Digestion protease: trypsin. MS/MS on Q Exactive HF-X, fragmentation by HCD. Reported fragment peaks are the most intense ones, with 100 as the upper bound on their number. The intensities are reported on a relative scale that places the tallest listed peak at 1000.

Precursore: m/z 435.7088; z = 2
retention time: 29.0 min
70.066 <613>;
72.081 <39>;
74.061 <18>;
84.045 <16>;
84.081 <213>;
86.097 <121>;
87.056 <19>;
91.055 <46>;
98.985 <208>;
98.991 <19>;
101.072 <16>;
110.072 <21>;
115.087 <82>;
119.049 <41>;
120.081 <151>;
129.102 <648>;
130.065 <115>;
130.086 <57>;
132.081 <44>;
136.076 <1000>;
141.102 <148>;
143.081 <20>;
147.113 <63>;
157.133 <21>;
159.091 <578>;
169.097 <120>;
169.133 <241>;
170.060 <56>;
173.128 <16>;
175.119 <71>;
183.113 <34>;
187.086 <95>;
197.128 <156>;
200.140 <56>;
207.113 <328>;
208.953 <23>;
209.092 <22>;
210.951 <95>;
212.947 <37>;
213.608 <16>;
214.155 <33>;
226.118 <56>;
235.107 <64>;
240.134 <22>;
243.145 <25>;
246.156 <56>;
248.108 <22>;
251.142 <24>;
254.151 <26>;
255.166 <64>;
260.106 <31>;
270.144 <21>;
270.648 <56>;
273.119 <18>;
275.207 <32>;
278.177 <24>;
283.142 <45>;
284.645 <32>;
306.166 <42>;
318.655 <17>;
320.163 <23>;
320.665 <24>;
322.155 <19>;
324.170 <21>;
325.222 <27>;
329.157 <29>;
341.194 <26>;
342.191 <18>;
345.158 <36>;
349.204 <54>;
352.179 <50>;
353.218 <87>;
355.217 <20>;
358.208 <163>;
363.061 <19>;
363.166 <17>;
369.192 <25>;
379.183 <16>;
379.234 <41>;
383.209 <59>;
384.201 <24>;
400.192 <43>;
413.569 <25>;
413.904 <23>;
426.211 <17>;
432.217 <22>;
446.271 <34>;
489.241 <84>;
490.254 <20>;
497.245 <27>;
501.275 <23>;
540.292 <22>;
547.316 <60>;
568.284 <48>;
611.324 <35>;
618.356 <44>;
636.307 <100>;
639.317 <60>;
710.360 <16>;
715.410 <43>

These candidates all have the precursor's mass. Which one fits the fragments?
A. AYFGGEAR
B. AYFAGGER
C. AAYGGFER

Choice A (AYFGGEAR).

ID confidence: firm
Interpreted peaks:
136.08: imm(Y)
207.11: a2
120.08: imm(F)
636.31: y6
489.24: y5
175.12: y1
235.11: b2
246.16: y2
400.19: y7(2+)
432.22: y4
318.66: y6(2+)
84.05: imm(E-H2O)
Probably co-isolated: AKPVWYAGRDPAAAPATGNKK/5 at m/z 434.64, with y1 147.11, b2 200.14, y2 275.21, y4 446.27, y5 547.32, y6 618.36, y7 715.41